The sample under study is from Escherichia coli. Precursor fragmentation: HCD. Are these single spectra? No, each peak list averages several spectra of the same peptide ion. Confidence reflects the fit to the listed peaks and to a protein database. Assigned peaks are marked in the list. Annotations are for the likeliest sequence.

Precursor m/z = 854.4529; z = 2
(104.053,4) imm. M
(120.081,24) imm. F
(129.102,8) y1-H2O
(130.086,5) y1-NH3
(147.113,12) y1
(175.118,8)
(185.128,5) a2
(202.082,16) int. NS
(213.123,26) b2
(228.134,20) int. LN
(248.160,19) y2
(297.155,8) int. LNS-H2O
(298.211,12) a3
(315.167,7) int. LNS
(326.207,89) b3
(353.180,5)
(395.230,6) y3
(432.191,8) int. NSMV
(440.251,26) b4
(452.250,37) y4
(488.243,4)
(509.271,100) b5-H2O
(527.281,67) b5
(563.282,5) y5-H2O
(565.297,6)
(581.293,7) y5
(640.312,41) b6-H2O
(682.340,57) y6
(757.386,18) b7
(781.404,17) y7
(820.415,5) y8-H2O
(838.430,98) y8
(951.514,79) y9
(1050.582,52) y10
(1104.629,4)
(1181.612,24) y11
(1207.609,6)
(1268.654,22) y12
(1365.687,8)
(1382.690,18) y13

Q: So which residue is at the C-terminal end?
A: Lysine, i.e. K.

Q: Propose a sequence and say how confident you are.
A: (fo)-ALLNSMVIGVTEGFTK 0.99